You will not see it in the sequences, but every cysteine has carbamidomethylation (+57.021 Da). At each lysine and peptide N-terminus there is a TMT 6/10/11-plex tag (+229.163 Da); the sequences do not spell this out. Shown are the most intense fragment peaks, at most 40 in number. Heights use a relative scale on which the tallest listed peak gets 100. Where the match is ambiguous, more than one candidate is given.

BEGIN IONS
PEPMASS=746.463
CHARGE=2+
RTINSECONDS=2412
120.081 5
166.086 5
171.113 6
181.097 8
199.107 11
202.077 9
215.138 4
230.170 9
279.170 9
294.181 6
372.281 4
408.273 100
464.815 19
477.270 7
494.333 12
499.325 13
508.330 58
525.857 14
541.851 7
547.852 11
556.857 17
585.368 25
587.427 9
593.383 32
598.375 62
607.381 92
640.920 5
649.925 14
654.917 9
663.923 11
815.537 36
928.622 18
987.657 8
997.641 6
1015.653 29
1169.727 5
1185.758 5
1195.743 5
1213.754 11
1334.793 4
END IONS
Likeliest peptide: KLDISPTIF
Certainty: 99%
Formula: C65[13C]8H120N12[15N]2O18; Monoisotopic mass: 1490.9114 Da; Share of listed intensity explained: 67%; From protein: YokE-like PH domain-containing protein (EU348_15935, A0A411DQD7); Residues: 16-24; Order not shown by the fragments: L2-D3
Interpreted peaks: 120.081 imm F, 166.086 y(1), 171.113 internal-PT-CO, 181.097 internal-PT-H2O, 199.107 internal-PT, 215.138 internal-TI, 230.170 tag ion, 279.170 y(2), 464.815 b(4)++, 477.270 y(4), 499.325 b(5)-H2O++, 508.330 b(5)++, 547.852 b(6)-H2O++, 556.857 b(6)++, 587.427 b(1), 598.375 b(7)-H2O++, 607.381 b(7)++, 654.917 b(8)-H2O++, 663.923 b(8)++, 815.537 b(3), 928.622 b(4), 987.657 a(5), 997.641 b(5)-H2O, 1015.653 b(5), 1185.758 a(7), 1195.743 b(7)-H2O, 1213.754 b(7)

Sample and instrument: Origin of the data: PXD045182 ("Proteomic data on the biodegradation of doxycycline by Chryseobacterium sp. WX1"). The sample is from Chryseobacterium sp. P567. The protease used was trypsin. Spectra from Orbitrap Exploris 480, fragmentation method HCD.